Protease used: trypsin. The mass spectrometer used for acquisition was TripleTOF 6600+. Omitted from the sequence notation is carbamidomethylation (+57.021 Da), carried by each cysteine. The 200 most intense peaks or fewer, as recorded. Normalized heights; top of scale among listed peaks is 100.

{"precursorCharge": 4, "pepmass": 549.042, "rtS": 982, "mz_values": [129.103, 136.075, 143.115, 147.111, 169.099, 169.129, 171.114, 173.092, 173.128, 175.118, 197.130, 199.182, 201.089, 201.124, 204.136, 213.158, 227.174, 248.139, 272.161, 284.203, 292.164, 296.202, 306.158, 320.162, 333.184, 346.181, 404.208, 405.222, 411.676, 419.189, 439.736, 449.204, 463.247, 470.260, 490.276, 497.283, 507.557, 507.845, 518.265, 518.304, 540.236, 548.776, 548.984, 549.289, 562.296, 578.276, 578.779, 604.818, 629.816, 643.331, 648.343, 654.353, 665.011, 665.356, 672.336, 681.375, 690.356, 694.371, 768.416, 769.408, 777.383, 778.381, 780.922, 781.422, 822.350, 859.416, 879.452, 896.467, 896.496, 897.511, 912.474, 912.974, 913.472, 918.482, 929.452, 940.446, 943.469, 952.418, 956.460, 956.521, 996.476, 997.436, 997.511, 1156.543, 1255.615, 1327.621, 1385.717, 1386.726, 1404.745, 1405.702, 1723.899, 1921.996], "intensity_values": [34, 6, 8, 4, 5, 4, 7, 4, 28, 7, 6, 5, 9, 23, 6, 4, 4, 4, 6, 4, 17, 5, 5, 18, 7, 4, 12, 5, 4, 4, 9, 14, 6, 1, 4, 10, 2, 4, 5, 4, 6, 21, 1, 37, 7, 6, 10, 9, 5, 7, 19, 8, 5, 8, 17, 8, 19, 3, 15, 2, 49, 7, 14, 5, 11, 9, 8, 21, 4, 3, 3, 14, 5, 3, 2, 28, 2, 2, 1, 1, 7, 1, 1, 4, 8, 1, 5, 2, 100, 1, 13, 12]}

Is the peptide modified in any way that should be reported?
No, none to report.

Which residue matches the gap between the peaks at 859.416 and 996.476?
The two peaks differ by 137.060; this matches histidine (H), residue mass 137.059.

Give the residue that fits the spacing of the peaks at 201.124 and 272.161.
Gap: 71.037 | Match: alanine (A) | Residue mass: 71.037

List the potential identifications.
* SIAPTYGVPVVLHTDHCAKK (99%)

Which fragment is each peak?
y1-H2O+ at 129.103, immonium Y at 136.075, y1+ at 147.111, a2+ at 173.128, b2+ at 201.124, b3+ at 272.161, int(YGV) at 320.162, b5+ at 470.260, int(PTYGV) at 518.265, y10++ at 604.818, y5+ at 643.331, y11++ at 654.353, y18+++ at 665.011, b7-H2O+ at 672.336, b7+ at 690.356, y12-NH3++ at 694.371, y14++ at 780.922, y14++ 13C at 781.422, y7+ at 859.416, y16++ at 912.974, y16++ 13C at 913.472, y8+ at 996.476, y12+ at 1404.745, y15+ at 1723.899, y17+ at 1921.996

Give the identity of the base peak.
m/z 1404.745 is y12+: the last 12 residues (PVVLHTDHCAKK), charge 1+.

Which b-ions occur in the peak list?
b2, b3, b5 and b7.

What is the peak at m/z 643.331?
m/z 643.331: y5+, the last 5 residues (HCAKK), charge 1+.

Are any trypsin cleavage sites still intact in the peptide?
missed=1; after K19.